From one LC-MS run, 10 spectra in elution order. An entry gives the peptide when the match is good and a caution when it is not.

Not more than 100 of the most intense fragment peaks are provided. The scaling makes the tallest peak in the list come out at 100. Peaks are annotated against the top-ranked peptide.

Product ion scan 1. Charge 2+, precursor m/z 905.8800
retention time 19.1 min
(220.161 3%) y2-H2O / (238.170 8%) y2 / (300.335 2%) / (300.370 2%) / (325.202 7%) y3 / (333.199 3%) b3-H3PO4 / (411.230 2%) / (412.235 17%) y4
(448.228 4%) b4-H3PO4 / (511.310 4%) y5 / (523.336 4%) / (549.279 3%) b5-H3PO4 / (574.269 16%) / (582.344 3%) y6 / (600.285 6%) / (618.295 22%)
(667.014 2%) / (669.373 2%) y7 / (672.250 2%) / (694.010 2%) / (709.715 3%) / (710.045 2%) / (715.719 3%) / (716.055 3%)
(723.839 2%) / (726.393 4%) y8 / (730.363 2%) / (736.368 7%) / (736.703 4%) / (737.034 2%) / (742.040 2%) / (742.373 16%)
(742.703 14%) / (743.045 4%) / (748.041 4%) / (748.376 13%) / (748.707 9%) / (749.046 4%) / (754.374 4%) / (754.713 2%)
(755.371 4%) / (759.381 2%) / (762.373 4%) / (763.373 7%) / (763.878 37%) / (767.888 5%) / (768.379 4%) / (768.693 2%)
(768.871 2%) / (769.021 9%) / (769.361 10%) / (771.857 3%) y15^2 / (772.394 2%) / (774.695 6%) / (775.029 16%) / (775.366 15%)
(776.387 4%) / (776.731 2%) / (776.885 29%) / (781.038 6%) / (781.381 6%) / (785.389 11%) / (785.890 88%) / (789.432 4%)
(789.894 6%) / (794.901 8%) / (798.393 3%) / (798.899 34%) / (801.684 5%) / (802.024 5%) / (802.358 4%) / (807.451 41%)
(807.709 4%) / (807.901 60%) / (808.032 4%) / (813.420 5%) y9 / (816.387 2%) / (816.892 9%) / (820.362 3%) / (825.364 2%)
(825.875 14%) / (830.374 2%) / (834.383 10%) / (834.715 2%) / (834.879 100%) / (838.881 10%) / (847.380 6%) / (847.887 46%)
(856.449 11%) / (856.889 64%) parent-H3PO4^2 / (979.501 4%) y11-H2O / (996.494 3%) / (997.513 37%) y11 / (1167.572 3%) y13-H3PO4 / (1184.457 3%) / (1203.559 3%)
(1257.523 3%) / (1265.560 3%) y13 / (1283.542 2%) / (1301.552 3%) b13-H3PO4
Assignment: T(ph)SR(+6)DTS(ph)PSSGSAVSSSK(+4)
Match confidence: moderate, 80%
Lower-ranked matches: TS(ph)R(+6)DTS(ph)PSSGSAVSSSK(+4) (very low, 15%)

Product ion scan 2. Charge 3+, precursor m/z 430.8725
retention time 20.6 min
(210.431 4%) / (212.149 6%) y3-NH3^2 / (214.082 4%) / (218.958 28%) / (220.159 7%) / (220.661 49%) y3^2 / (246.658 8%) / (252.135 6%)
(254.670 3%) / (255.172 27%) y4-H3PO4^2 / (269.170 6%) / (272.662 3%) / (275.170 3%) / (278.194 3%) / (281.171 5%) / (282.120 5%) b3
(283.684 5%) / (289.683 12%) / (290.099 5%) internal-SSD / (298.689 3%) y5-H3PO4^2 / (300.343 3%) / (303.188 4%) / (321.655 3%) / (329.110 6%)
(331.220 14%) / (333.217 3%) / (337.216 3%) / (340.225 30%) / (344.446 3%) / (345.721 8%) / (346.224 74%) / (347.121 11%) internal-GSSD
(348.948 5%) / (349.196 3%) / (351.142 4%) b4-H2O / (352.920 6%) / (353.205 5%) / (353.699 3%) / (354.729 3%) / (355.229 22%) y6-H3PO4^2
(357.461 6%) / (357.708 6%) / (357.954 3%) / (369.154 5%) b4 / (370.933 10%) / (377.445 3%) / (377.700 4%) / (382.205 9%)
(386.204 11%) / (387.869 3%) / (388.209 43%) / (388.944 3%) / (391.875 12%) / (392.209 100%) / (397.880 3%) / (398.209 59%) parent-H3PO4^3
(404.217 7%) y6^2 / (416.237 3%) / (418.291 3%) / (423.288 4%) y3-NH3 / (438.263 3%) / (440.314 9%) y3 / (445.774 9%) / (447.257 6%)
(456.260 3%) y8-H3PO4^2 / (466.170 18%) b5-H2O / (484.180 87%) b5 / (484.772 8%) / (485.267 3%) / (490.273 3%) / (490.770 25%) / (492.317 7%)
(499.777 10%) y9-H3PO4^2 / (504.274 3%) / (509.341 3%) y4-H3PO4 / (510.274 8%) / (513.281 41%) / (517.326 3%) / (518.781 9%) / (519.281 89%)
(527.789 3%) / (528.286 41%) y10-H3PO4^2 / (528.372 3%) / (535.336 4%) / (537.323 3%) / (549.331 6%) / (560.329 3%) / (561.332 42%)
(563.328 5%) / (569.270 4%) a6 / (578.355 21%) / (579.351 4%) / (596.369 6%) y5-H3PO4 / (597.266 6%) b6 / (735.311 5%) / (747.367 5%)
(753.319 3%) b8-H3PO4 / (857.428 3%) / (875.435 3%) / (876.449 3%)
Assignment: HGSSDISS(ph)PR(+6)R(+6)
Match confidence: very high, 99%
Chemical formula: C35[13C]12H80N19O21P

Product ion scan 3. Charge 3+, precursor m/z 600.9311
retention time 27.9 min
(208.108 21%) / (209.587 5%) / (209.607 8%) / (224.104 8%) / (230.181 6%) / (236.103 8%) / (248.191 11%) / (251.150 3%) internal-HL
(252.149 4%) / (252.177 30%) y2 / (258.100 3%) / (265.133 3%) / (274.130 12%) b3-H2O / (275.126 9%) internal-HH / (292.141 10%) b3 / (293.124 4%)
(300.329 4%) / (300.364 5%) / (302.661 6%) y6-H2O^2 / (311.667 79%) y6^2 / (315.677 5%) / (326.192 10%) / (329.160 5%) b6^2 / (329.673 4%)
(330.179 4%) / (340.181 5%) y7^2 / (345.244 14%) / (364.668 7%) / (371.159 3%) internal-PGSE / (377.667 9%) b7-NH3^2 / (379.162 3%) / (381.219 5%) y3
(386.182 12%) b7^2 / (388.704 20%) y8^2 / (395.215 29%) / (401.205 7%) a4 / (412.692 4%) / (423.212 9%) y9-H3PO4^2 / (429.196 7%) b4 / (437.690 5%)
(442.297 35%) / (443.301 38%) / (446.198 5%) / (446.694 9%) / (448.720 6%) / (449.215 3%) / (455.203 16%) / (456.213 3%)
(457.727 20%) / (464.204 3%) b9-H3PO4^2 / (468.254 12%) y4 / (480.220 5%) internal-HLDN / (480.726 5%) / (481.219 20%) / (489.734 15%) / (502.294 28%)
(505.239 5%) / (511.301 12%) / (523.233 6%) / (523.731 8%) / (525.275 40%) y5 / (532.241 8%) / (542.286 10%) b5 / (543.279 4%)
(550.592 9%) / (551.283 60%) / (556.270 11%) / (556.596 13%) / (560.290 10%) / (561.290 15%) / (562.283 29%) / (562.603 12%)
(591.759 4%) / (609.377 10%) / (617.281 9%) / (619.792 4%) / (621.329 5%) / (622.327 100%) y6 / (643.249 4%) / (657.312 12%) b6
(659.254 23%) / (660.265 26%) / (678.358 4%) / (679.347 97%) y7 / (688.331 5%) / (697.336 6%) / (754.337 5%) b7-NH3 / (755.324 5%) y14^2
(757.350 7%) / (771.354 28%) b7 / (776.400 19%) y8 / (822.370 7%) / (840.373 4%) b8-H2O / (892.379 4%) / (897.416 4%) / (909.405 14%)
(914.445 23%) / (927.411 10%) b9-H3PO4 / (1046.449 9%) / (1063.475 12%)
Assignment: GPHHLDNSS(ph)PGPGSEAR(+6)
Match confidence: high, 85%
Lower-ranked matches: GPHHLDNS(ph)SPGPGSEAR(+6) (very low, 10%)
Chemical formula: C64[13C]6H108N25O29P

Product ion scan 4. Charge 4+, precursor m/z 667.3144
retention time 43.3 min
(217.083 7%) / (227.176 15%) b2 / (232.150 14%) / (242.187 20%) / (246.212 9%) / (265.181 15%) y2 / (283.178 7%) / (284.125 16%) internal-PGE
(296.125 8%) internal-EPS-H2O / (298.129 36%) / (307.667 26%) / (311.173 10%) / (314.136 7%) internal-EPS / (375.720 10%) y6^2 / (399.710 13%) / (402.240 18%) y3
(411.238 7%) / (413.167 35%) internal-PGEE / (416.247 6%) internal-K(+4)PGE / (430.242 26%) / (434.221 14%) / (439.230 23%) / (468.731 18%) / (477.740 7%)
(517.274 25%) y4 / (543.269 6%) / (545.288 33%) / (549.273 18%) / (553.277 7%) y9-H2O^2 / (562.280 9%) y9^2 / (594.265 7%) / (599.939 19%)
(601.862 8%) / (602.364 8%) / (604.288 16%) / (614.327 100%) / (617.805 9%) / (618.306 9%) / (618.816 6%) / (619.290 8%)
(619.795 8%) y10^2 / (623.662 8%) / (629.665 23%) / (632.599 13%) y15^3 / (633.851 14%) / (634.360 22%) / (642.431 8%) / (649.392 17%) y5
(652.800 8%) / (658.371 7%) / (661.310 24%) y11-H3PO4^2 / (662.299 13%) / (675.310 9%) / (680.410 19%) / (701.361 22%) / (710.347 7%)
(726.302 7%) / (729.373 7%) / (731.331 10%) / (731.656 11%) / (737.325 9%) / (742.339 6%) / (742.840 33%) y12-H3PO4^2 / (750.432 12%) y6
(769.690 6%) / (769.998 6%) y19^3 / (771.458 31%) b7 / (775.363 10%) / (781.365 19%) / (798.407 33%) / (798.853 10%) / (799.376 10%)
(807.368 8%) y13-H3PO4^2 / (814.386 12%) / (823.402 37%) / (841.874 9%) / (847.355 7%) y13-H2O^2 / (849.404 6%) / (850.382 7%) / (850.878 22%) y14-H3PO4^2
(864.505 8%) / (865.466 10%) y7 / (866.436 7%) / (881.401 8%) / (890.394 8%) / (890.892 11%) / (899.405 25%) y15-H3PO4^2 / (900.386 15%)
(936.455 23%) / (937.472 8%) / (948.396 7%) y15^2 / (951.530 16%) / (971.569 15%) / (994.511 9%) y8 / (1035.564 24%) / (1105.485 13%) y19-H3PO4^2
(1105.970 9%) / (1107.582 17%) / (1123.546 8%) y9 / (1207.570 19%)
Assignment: LLK(+4)PGEEPSEYT(ph)DEEDTK(+4)DHNK(+4)
Match confidence: very high, 98%
Chemical formula: C109H157[2H]12N28O47P

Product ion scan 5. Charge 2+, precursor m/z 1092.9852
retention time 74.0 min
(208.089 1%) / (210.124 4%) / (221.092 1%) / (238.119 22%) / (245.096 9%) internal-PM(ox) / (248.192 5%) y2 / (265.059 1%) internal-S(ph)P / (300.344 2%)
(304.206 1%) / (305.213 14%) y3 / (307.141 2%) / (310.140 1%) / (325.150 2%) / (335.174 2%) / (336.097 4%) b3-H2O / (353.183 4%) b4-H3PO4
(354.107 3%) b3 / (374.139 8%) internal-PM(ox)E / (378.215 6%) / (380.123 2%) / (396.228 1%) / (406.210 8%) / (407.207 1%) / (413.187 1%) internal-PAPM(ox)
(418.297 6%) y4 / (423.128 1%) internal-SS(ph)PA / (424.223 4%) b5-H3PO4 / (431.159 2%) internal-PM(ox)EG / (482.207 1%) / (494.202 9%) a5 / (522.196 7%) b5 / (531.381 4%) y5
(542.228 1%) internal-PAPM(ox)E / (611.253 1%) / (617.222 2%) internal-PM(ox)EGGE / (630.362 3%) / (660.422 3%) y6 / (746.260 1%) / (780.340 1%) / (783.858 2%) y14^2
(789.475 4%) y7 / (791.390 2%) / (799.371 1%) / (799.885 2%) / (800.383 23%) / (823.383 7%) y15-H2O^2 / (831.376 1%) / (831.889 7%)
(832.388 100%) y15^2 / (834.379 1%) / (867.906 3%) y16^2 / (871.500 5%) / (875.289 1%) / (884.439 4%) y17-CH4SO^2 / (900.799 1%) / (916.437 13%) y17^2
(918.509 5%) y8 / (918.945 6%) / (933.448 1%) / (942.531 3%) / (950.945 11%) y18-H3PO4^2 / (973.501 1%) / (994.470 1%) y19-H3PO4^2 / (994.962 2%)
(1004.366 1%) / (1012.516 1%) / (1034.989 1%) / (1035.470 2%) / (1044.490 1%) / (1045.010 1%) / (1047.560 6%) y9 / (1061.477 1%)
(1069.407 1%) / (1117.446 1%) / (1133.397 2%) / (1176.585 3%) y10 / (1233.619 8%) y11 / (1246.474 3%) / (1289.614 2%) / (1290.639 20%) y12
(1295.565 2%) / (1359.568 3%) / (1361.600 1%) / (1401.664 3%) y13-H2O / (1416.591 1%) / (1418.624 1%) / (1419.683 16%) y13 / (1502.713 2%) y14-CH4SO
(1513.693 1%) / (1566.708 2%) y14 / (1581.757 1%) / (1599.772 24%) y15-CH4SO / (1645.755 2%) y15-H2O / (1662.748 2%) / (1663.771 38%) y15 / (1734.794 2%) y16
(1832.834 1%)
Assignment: VSS(ph)PAPM(ox)EGGEEEEELLGPK(+4)
Match confidence: very high, 98%
Chemical formula: C88H138[2H]4N21O39PS

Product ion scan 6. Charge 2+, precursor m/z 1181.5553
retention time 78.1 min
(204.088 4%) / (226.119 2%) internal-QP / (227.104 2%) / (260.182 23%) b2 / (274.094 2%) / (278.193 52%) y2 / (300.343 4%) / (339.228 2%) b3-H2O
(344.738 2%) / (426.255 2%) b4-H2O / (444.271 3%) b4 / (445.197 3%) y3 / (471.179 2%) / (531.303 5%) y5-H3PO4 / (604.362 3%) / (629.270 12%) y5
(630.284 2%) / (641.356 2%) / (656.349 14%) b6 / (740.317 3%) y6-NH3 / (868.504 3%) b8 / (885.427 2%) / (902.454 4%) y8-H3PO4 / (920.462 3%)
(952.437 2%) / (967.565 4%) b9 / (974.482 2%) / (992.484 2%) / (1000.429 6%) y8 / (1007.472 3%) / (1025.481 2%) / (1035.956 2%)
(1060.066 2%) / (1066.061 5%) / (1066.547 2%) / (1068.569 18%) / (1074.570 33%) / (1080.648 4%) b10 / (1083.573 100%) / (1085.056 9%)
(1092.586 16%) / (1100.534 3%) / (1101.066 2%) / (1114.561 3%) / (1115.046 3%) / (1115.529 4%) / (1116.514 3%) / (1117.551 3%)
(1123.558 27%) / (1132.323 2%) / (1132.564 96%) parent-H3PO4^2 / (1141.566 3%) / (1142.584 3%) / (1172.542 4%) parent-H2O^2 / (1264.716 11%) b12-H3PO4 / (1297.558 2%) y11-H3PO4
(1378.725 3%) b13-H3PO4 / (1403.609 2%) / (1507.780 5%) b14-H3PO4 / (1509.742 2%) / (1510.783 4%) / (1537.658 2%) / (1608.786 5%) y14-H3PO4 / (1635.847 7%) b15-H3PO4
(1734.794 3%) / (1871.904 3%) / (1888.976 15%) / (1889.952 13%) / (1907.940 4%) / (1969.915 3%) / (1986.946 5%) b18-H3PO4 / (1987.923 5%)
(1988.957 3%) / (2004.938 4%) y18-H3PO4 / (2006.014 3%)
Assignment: R(+6)PPSPDVIVLS(ph)DNEQPSS(ph)PR(+6)
Match confidence: very high, 98%
Chemical formula: C81[13C]12H154N28O39P2

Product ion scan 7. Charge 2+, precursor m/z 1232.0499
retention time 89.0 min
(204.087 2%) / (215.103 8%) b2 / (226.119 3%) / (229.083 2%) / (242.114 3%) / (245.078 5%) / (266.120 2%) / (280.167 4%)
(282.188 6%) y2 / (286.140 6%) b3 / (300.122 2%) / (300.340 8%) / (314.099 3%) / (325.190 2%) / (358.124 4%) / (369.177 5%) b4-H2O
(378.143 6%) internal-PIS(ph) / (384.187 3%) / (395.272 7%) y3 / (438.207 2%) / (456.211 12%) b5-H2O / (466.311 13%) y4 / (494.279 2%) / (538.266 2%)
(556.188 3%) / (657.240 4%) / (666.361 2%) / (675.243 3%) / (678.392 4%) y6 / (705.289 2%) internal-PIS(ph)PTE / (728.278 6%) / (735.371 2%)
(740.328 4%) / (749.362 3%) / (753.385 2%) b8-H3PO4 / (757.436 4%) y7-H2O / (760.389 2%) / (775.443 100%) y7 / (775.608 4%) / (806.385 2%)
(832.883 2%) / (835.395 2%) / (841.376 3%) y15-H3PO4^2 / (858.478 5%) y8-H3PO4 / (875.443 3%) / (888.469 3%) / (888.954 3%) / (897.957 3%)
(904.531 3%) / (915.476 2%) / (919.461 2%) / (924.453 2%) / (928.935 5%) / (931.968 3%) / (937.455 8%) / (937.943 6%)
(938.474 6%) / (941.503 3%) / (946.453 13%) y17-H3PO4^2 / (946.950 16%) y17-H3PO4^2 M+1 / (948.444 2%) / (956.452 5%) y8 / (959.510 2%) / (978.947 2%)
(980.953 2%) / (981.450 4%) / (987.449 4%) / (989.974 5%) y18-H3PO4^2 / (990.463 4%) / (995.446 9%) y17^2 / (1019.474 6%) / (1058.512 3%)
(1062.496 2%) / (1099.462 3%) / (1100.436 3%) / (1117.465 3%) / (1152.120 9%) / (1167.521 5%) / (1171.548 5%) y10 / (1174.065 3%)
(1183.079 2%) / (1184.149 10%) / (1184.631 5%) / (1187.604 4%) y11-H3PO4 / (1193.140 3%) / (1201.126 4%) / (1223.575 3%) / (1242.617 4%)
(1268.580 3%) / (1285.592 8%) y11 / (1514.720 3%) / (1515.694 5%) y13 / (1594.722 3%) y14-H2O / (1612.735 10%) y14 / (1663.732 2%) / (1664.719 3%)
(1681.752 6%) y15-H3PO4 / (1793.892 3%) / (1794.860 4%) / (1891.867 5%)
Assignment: DVATSPIS(ph)PTENNTT(ph)PPDALTR(+6)
Match confidence: very high, 99%
Chemical formula: C90[13C]6H159N27O44P2

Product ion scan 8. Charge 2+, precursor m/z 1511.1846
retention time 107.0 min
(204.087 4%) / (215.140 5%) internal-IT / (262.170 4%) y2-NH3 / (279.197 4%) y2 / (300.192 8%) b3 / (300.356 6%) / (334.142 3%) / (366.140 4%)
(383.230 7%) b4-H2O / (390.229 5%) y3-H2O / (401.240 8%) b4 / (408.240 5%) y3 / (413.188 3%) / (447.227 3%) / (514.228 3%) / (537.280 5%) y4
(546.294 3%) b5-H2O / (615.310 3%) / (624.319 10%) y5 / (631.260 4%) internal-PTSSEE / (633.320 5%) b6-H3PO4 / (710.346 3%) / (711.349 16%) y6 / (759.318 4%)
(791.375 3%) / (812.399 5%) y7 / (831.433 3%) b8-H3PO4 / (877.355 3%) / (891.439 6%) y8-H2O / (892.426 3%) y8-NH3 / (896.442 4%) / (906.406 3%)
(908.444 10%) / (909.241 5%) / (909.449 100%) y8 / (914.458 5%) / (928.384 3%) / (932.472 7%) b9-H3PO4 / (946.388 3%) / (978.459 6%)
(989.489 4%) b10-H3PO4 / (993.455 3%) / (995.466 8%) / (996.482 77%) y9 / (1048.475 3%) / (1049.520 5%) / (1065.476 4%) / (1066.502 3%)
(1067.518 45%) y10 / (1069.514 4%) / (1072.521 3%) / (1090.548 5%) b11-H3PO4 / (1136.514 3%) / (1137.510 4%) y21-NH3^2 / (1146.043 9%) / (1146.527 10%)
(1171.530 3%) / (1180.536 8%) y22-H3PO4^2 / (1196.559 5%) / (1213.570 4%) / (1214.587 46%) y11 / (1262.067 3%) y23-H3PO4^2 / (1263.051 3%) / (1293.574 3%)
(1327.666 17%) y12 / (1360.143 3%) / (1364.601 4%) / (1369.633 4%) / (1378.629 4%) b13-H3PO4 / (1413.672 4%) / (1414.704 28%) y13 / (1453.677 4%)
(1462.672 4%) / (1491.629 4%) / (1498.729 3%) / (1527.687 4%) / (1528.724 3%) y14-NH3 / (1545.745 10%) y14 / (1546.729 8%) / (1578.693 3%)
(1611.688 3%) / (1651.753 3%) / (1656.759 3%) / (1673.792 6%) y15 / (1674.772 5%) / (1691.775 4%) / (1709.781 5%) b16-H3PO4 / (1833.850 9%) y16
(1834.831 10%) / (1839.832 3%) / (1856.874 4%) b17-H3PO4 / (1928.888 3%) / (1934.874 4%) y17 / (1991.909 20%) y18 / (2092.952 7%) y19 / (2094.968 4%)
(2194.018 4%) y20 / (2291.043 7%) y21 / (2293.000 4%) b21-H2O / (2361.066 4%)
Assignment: SVITYS(ph)PTTGTC(cam)QMSLFASPTSSEEQK(+4)
Match confidence: very high, 99%
Chemical formula: C124H194[2H]4N31O50PS2

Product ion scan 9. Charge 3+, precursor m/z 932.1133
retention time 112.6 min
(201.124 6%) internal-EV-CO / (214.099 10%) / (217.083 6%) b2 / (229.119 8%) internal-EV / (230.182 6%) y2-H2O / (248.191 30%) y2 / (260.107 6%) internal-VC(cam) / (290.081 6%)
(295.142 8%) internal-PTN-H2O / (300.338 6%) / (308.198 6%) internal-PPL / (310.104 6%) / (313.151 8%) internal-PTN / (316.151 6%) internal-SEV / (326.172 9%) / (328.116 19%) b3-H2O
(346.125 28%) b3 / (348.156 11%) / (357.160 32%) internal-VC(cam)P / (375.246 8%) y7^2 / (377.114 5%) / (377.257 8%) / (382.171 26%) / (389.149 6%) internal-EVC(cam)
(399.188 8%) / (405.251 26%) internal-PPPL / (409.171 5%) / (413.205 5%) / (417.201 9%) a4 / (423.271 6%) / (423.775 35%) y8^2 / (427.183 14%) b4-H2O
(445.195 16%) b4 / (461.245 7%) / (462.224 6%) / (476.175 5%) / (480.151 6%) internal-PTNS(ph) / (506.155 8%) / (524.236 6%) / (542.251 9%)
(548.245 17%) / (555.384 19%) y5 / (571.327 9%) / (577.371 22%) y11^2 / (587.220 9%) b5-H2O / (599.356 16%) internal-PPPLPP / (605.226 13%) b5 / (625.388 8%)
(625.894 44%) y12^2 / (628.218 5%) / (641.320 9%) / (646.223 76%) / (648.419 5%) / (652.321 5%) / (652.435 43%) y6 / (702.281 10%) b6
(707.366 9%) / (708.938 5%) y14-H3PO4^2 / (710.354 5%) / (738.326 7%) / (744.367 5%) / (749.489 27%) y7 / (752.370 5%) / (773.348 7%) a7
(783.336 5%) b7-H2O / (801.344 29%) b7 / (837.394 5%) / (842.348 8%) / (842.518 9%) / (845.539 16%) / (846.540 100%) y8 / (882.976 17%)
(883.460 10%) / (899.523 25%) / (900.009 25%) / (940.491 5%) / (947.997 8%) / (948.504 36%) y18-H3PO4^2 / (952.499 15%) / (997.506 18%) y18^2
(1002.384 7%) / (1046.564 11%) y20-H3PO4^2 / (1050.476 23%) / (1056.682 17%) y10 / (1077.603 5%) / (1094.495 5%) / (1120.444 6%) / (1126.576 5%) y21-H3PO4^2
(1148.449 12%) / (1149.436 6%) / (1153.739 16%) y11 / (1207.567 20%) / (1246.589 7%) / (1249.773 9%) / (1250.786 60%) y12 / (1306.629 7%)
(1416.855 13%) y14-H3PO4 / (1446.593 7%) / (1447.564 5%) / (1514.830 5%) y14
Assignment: ESEVC(cam)PVPTNS(ph)PS(ph)PPPLPPPPPLPK(+4)
Match confidence: moderate, 70%
Lower-ranked matches: ESEVC(cam)PVPT(ph)NSPS(ph)PPPLPPPPPLPK(+4) (very low, 20%); ESEVC(cam)PVPT(ph)NS(ph)PSPPPLPPPPPLPK(+4) (very low, 10%)

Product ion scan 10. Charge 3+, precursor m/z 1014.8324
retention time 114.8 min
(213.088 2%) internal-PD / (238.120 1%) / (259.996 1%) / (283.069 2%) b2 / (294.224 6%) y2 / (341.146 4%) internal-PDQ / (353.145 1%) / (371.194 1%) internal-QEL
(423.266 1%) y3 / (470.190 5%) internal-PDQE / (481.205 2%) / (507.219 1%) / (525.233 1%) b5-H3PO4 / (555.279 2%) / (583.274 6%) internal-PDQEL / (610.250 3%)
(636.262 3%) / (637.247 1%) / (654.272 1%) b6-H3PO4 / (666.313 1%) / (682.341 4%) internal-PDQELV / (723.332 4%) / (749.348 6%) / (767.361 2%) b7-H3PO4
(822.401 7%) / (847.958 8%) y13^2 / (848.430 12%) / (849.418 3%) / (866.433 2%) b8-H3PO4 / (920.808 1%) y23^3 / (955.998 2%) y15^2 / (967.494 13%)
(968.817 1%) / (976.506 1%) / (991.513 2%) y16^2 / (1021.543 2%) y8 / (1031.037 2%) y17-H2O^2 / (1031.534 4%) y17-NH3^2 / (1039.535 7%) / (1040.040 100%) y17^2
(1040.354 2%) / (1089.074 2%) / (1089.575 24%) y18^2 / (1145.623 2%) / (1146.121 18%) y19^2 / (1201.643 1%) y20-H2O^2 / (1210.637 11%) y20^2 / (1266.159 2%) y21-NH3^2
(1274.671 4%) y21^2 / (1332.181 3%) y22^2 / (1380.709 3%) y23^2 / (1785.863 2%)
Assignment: TT(ph)PDQELVPASEPVWER(+6)PWSVEEIR(+6)
Match confidence: moderate, 80%
Lower-ranked matches: T(ph)TPDQELVPASEPVWER(+6)PWSVEEIR(+6) (very low, 20%)

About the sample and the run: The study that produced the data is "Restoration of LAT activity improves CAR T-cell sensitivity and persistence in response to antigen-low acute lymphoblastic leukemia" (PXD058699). Sample from Homo sapiens. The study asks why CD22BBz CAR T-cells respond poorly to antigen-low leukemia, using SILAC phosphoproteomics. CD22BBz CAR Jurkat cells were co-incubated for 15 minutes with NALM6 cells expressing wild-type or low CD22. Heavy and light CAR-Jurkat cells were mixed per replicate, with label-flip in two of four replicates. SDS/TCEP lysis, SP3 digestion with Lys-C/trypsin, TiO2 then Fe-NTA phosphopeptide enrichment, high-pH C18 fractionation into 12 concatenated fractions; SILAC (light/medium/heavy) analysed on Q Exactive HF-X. Sample conditions: strain: Jurkat (CD22BBz CAR clone) co-incubated with NALM6; material: cells; time: 15 min co-incubation; extract: phosphopeptides (TiO2 and Fe-NTA enrichment); fraction: high pH fraction 11. The proteins underwent trypsin digestion. Acquisition: HCD on Q Exactive HF-X.